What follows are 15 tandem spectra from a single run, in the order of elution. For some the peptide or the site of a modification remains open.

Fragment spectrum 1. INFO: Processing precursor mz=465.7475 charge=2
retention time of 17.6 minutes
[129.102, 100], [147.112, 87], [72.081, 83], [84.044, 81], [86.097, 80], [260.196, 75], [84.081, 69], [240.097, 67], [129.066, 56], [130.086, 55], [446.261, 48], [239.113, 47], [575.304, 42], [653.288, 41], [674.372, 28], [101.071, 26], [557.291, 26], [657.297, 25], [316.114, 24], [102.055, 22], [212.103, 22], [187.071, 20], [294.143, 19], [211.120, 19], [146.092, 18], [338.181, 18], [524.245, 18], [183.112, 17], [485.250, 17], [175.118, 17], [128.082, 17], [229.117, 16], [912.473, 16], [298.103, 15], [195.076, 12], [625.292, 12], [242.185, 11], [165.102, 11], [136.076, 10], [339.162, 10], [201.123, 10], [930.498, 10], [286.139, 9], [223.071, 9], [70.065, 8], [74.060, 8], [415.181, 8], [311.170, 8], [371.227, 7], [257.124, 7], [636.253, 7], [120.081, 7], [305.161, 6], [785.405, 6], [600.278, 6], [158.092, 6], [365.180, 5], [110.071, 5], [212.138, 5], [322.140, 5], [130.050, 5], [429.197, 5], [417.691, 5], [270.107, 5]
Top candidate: QQVEGELK
P(correct): 99%
Peak labels: 72.081 is V immonium, 84.044 is E-H2O immonium, 84.081 is K-NH3 immonium, 86.097 is L/I immonium, 101.071 is a1, 102.055 is E immonium, 129.102 is y1-H2O, 130.086 is y1-NH3, 147.112 is y1, 187.071 is internal EG, 201.123 is internal VE-CO, 229.117 is internal VE, 239.113 is b2-H2O, 240.097 is b2-NH3, 242.185 is y2-H2O, 257.124 is b2, 260.196 is y2, 286.139 is internal VEG, 298.103 is internal EGE-H2O, 316.114 is internal EGE, 338.181 is b3-H2O, 339.162 is b3-NH3, 371.227 is y3-H2O, 415.181 is internal VEGE, 429.197 is internal EGEL, 446.261 is y4, 524.245 is b5-H2O, 557.291 is y5-H2O, 575.304 is y5, 653.288 is b6-H2O, 674.372 is y6, 785.405 is y7-NH3

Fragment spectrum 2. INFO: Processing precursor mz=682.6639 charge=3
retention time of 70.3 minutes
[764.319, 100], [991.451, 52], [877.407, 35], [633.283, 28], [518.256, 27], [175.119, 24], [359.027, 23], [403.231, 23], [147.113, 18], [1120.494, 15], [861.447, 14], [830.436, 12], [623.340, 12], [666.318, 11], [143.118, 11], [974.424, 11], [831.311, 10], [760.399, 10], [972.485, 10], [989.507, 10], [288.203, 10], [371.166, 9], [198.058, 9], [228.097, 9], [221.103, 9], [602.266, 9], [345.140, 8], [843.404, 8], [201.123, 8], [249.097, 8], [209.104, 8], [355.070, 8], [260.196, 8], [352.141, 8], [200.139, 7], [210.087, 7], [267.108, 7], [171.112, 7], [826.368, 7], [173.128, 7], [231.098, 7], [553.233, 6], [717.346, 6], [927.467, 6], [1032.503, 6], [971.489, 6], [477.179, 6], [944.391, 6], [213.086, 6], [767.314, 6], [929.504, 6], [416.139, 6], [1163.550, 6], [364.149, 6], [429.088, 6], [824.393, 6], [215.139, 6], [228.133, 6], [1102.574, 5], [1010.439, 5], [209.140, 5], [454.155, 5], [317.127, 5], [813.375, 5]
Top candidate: MM[Oxidation]HASEQLLQTHYEALK
P(correct): 60%
Lower-ranked matches: M[Oxidation]MHASEQLLQTHYEALK - 35%
These differ only in where the modification sits.
Peak labels, assuming the first: 147.113 is y1, 260.196 is y2, 352.141 is b3-CH4SO, 416.139 is b3, 623.340 is y5, 760.399 is y6, 767.314 is b7-CH4SO, 831.311 is b7, 861.447 is y7, 944.391 is b8, 971.489 is y8-H2O, 972.485 is y8-NH3, 989.507 is y8

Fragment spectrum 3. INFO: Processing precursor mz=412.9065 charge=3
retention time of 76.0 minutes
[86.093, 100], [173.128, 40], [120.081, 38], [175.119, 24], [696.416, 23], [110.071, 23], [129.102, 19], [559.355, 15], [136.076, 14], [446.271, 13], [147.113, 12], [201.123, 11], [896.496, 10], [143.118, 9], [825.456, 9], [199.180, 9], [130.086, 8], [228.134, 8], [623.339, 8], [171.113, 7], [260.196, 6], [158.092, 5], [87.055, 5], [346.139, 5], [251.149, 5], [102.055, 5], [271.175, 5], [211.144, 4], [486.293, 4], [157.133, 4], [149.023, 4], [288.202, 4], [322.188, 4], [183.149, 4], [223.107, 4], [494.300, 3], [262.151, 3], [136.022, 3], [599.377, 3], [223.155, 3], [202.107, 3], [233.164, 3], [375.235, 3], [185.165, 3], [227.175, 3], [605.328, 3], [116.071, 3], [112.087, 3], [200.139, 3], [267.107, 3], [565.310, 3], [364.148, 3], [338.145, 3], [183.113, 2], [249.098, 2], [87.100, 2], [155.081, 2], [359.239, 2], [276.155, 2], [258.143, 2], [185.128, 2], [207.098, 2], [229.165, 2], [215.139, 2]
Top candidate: LGGLAEHLSAIR
P(correct): 99%
Peak labels: 102.055 is E immonium, 110.071 is H immonium, 112.087 is R-NH3 immonium, 143.118 is a2, 158.092 is y1-NH3, 171.113 is b2, 175.119 is y1, 200.139 is a3, 228.134 is b3, 271.175 is y2-NH3, 288.202 is y2, 338.145 is internal AEH, 359.239 is y3, 446.271 is y4, 559.355 is y5, 696.416 is y6, 825.456 is y7, 896.496 is y8

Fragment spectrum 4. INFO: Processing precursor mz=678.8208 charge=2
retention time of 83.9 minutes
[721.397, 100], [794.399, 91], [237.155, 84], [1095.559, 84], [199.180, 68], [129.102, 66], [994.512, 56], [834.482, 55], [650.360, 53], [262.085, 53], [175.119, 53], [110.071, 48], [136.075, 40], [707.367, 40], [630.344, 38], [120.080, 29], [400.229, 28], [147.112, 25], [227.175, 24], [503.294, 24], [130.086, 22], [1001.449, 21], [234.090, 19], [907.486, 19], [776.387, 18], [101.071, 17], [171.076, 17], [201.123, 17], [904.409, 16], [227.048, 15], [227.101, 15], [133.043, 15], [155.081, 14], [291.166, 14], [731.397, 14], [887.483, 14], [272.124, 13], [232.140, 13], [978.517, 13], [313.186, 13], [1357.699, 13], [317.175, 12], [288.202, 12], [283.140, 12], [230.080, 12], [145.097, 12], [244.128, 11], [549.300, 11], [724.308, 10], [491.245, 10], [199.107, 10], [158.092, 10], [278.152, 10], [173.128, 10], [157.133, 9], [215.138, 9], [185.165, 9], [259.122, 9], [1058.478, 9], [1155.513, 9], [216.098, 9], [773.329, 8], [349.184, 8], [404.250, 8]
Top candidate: TC[Carbamidomethyl]TC[Carbamidomethyl]LAFTNIR
P(correct): 99%
Peak labels: 120.080 is F immonium, 133.043 is C(cam) immonium, 158.092 is y1-NH3, 175.119 is y1, 234.090 is a2, 262.085 is b2, 288.202 is y2, 503.294 is y4, 650.360 is y5, 721.397 is y6, 834.482 is y7, 994.512 is y8, 1095.559 is y9
Likely co-fragmented peptide: LISGVGVTPEISGK, 2+, precursor 678.89. Ions: 147.112 is y1, 227.175 is b2, 291.166 is y3, 404.250 is y4, 630.344 is y6, 731.397 is y7, 887.483 is y9

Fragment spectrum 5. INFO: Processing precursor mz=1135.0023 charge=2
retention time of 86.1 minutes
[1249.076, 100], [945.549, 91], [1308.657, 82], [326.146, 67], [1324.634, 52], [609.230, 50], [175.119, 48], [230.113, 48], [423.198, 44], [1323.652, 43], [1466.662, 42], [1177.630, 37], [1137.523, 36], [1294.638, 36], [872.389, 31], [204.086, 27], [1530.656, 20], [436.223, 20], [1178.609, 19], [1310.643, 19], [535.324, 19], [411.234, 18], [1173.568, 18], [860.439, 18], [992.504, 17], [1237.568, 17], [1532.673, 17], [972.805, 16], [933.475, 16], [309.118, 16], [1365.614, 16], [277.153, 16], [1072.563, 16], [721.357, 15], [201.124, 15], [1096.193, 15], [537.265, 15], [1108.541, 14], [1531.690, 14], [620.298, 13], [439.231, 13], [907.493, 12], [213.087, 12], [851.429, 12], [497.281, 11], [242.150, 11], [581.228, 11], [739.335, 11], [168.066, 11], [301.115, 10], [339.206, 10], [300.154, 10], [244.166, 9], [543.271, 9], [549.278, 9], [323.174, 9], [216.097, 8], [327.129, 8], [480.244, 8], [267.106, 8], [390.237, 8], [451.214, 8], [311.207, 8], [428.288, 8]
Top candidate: AGGDPNNITEEDAISTM[Oxidation]TSAMK
P(correct): 60%
Lower-ranked matches: something unlisted - 40%
Peak labels: 301.115 is b4, 436.223 is y4, 537.265 is y5, 609.230 is b7-NH3, 721.357 is y7-CH4SO, 739.335 is b8, 872.389 is y8, 992.504 is y10-CH4SO, 1365.614 is y13-CH4SO, 1466.662 is b15-H2O, 1530.656 is y14

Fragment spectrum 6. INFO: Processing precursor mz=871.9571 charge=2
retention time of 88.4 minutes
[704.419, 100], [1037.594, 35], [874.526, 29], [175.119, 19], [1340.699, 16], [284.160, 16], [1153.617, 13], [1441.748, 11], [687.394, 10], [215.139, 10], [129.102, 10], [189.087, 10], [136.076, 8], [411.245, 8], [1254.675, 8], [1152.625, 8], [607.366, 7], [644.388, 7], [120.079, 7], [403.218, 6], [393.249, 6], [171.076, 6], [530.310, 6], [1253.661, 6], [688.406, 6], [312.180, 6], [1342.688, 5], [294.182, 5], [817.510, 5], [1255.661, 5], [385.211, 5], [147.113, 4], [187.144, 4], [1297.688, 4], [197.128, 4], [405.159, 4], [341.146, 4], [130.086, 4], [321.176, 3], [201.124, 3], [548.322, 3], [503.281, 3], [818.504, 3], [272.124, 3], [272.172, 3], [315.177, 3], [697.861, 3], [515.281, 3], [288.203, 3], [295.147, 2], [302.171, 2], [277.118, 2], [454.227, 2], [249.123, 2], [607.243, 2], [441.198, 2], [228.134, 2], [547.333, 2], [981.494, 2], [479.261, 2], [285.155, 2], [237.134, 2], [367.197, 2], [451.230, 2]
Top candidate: STITSTDYGLPPVVHR
P(correct): 99%
Peak labels: 136.076 is Y immonium, 171.076 is b2-H2O, 175.119 is y1, 187.144 is internal TI-CO, 189.087 is b2, 197.128 is internal PV, 215.139 is internal TI, 237.134 is internal VH, 284.160 is b3-H2O, 294.182 is internal PPV, 295.147 is y2-NH3, 302.171 is b3, 312.180 is y2, 385.211 is b4-H2O, 393.249 is internal PPVV, 403.218 is b4, 405.159 is internal TSTD, 411.245 is y3, 530.310 is internal PPVVH, 607.366 is y5, 687.394 is y6-NH3, 704.419 is y6, 817.510 is y7, 874.526 is y8, 1037.594 is y9, 1152.625 is y10, 1253.661 is y11, 1254.675 is y11 isotope, 1340.699 is y12, 1441.748 is y13

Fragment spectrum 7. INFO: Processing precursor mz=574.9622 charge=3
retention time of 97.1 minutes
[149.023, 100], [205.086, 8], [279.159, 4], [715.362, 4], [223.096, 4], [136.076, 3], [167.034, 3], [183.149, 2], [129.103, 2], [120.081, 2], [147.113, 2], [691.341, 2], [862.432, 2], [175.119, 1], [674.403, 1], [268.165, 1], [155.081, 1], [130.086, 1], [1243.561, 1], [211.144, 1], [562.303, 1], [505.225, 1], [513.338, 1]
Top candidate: IGPIVDHEFPLDNEK
P(correct): 90%
Peak labels: 120.081 is F immonium, 129.103 is y1-H2O, 130.086 is y1-NH3, 147.113 is y1, 268.165 is b3, 505.225 is y4, 715.362 is y6, 862.432 is y7, 1243.561 is y10

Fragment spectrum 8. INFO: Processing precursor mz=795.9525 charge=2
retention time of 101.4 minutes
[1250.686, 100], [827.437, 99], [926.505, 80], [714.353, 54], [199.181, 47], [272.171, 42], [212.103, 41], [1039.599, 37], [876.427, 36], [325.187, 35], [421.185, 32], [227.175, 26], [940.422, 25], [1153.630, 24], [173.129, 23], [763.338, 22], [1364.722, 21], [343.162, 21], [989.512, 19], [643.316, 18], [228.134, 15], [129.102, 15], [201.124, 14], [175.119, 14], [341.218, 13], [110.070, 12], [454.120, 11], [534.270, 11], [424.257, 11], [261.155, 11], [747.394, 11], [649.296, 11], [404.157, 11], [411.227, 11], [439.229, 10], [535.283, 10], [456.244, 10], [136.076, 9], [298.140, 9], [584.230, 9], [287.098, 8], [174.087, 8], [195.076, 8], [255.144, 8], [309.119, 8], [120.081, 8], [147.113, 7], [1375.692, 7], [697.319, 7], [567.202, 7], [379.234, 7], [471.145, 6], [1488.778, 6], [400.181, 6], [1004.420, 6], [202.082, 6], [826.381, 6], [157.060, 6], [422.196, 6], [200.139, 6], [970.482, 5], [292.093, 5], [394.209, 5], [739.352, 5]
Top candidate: LINPNLVIANQEPR
P(correct): 99%
Peak labels: 175.119 is y1, 199.181 is a2, 200.139 is internal IN-CO, 212.103 is internal NP, 227.175 is b2, 228.134 is internal IN, 255.144 is y2-NH3, 272.171 is y2, 325.187 is internal INP, 341.218 is b3, 424.257 is internal PNLV, 439.229 is internal INPN, 535.283 is b5-NH3, 643.316 is y5, 697.319 is y6-NH3, 714.353 is y6, 827.437 is y7, 926.505 is y8, 1153.630 is y10, 1250.686 is y11, 1364.722 is y12

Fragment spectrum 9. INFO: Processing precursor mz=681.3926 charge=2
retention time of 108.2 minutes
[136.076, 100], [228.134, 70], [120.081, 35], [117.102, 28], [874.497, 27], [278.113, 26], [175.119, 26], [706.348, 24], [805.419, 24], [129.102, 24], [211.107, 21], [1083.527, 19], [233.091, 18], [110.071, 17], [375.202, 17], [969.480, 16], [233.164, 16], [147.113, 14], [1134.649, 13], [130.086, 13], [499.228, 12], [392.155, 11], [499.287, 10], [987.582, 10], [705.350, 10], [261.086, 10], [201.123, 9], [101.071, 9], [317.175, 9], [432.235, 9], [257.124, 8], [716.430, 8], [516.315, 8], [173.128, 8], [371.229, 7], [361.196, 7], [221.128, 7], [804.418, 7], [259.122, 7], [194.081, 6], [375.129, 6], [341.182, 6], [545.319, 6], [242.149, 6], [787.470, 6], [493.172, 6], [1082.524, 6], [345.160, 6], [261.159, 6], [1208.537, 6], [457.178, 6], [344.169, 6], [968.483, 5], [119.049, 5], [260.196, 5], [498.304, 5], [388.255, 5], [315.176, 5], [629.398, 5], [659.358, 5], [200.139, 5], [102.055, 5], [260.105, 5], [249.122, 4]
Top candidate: VQFISASIQQLK
P(correct): 99%
Peak labels: 101.071 is Q immonium, 120.081 is F immonium, 129.102 is y1-H2O, 130.086 is y1-NH3, 147.113 is y1, 200.139 is a2, 211.107 is b2-NH3, 228.134 is b2, 260.196 is y2, 371.229 is y3-NH3, 375.202 is b3, 388.255 is y3, 498.304 is y4-H2O, 499.287 is y4-NH3, 516.315 is y4, 629.398 is y5, 716.430 is y6, 787.470 is y7, 874.497 is y8, 987.582 is y9, 1134.649 is y10
Likely co-fragmented peptide: YNNYVC[Carbamidomethyl]LAWR, 2+, precursor 679.82. Ions: 175.119 is y1, 278.113 is b2, 361.196 is y2, 392.155 is b3, 432.235 is y3, 545.319 is y4, 705.350 is y5, 804.418 is y6

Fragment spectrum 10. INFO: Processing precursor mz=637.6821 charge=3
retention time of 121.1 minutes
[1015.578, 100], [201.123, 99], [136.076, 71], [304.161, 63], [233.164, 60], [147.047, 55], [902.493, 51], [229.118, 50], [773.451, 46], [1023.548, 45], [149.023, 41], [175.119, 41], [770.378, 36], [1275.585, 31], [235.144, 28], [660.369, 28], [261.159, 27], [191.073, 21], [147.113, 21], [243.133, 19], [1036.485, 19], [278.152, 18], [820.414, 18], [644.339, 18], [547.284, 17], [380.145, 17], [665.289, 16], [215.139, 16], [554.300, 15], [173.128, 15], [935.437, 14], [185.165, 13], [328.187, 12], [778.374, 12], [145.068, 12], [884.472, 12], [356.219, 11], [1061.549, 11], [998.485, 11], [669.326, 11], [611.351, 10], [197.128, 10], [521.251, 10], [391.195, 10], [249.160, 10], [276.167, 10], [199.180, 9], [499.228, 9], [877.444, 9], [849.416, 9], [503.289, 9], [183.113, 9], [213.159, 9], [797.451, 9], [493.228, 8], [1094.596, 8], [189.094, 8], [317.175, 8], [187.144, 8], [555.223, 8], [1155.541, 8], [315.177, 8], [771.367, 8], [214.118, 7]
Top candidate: VEVVNYLAPESVHDIVK
P(correct): 90%
Peak labels: 136.076 is Y immonium, 147.113 is y1, 201.123 is a2, 229.118 is b2, 328.187 is b3, 391.195 is internal NYL, 611.351 is y5, 665.289 is internal PESVHD, 797.451 is y7, 1023.548 is y9

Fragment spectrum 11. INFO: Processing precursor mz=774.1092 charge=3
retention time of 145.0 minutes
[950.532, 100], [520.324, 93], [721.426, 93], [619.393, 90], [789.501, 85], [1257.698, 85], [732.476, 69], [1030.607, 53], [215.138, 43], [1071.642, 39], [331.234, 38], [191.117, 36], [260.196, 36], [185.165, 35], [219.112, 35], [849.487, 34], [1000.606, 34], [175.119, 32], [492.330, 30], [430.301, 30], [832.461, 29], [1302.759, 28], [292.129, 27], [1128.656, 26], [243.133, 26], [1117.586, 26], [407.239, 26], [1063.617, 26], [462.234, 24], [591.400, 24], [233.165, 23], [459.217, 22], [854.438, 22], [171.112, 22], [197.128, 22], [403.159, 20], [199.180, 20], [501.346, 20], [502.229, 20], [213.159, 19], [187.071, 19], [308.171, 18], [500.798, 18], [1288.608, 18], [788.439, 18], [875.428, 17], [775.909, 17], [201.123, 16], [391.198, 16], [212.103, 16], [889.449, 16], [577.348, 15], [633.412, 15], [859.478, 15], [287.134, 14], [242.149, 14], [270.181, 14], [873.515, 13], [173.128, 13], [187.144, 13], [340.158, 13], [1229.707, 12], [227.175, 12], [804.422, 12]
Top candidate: VLGLHVLGPNAGEITQGYAVAIK
P(correct): 99%
Peak labels: 171.112 is internal LG, 185.165 is a2, 187.071 is internal GE, 187.144 is internal IT-CO, 197.128 is internal IT-H2O, 212.103 is internal PN, 213.159 is b2, 215.138 is internal IT, 242.149 is internal AVA, 243.133 is internal EI, 260.196 is y2, 270.181 is b3, 287.134 is internal TQG, 292.129 is internal GYA, 308.171 is internal GLH, 331.234 is y3, 391.198 is internal GYAV, 407.239 is internal GLHV, 430.301 is y4, 492.330 is a5, 500.798 is b10++, 501.346 is y5, 520.324 is b5, 591.400 is a6, 619.393 is b6, 721.426 is y7, 732.476 is b7, 789.501 is b8, 832.461 is y8-NH3, 849.487 is y8, 950.532 is y9, 1000.606 is b10, 1063.617 is y10, 1071.642 is b11, 1128.656 is b12, 1229.707 is a13, 1257.698 is b13

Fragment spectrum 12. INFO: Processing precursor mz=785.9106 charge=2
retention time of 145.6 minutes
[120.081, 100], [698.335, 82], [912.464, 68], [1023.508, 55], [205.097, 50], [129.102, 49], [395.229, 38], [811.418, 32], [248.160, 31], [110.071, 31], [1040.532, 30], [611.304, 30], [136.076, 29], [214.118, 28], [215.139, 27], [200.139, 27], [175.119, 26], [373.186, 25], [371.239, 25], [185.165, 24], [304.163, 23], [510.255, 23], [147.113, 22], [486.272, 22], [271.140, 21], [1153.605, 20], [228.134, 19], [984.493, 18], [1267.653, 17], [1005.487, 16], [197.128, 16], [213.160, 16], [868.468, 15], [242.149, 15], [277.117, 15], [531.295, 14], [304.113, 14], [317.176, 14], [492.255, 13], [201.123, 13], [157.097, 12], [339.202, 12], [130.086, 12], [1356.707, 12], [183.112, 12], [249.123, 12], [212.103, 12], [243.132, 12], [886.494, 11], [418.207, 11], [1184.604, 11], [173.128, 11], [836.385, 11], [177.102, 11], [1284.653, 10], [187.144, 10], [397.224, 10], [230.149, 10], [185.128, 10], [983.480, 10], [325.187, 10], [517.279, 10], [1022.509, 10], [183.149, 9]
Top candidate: FGVNLQTISTDFTK
P(correct): 99%
Peak labels: 120.081 is F immonium, 129.102 is y1-H2O, 130.086 is y1-NH3, 147.113 is y1, 157.097 is internal GV, 173.128 is internal IS-CO, 177.102 is a2, 183.112 is internal IS-H2O, 187.144 is internal TI-CO, 197.128 is internal TI-H2O, 200.139 is internal NL-CO, 201.123 is internal IS, 205.097 is b2, 214.118 is internal VN, 215.139 is internal TI, 228.134 is internal NL, 230.149 is y2-H2O, 242.149 is internal LQ, 248.160 is y2, 249.123 is internal FT, 271.140 is internal GVN, 304.113 is internal STD, 304.163 is b3, 395.229 is y3, 418.207 is b4, 510.255 is y4, 531.295 is b5, 611.304 is y5, 698.335 is y6, 811.418 is y7, 912.464 is y8, 1022.509 is y9-H2O, 1023.508 is y9-NH3, 1040.532 is y9, 1153.605 is y10, 1267.653 is y11

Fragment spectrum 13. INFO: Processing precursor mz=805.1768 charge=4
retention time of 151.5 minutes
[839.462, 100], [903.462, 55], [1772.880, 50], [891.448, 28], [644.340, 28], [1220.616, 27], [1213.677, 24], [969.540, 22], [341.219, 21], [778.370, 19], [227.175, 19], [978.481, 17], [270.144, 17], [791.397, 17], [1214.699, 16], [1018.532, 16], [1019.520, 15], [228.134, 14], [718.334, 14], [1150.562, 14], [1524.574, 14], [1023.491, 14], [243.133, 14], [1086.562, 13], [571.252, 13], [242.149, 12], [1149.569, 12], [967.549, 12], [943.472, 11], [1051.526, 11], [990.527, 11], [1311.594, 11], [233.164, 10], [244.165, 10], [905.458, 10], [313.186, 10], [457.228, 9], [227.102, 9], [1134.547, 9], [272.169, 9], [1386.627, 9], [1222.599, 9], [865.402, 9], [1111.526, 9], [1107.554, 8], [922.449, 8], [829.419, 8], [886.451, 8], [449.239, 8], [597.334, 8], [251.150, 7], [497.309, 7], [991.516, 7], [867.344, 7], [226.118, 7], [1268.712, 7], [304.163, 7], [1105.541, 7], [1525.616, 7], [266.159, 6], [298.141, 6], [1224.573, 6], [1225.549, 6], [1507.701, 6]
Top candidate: HKELIALLHDGETAEDLSTLKPEELLM[Oxidation]R
P(correct): 60%
Lower-ranked matches: something unlisted - 40%
Peak labels: 266.159 is b2, 829.419 is b15++, 839.462 is y7-CH4SO, 886.451 is y7-NH3, 903.462 is y7, 943.472 is b17++, 967.549 is y8-CH4SO, 978.481 is b18-NH3++, 1150.562 is y20++, 1268.712 is y11-CH4SO, 1772.880 is b16

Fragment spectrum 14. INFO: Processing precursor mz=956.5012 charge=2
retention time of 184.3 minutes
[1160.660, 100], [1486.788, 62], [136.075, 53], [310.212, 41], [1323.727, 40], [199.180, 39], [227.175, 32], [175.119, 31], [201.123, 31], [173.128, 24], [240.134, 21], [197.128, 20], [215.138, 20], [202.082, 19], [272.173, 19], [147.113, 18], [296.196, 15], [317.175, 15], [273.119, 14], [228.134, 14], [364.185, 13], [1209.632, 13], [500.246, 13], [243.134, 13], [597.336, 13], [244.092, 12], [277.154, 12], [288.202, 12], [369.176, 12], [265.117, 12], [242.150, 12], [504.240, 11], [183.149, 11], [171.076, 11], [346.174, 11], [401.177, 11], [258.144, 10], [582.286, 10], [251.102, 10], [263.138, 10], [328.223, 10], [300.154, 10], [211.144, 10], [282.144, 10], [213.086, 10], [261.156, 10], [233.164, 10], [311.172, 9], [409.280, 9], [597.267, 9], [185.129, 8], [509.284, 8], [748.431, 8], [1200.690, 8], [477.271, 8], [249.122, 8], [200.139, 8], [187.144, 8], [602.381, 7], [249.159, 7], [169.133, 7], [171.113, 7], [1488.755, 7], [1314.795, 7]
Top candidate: LIEYTSSILQLFDQNK
P(correct): 90%
Peak labels: 136.075 is Y immonium, 147.113 is y1, 199.180 is a2, 227.175 is b2, 261.156 is y2, 328.223 is a3, 504.240 is y4

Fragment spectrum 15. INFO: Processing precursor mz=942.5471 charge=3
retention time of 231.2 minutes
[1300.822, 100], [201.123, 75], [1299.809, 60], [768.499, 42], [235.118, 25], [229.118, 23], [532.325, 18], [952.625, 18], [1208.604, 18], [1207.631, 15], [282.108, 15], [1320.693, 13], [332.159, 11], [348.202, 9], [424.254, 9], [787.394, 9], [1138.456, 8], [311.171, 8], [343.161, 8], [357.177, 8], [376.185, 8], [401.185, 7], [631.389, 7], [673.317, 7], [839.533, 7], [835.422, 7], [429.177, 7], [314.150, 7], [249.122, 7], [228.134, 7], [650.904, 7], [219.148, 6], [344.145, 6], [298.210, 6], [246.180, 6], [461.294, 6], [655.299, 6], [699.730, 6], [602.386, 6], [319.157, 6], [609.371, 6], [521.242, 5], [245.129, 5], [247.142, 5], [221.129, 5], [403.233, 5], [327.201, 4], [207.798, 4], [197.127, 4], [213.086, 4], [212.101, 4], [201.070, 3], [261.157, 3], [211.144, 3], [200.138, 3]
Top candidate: DIDPSFVENLIALVPHLLAPVNLVVK
P(correct): 90%
Peak labels: 201.123 is a2, 229.118 is b2, 246.180 is y2, 298.210 is internal LIA, 311.171 is internal PVN, 314.150 is internal PSF-H2O, 327.201 is internal VNL, 332.159 is internal PSF, 343.161 is internal VEN, 344.145 is b3, 348.202 is internal PHL, 357.177 is internal ENL, 376.185 is internal FVE, 424.254 is internal PVNL, 532.325 is internal PHLLA, 768.499 is y7, 839.533 is y8, 952.625 is y9, 1299.809 is y12

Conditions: The biological source of the sample is Schistosoma mansoni. Sample conditions: material: male head; time: adult, 45 days after mouse infection; sex: male. The protease here was trypsin.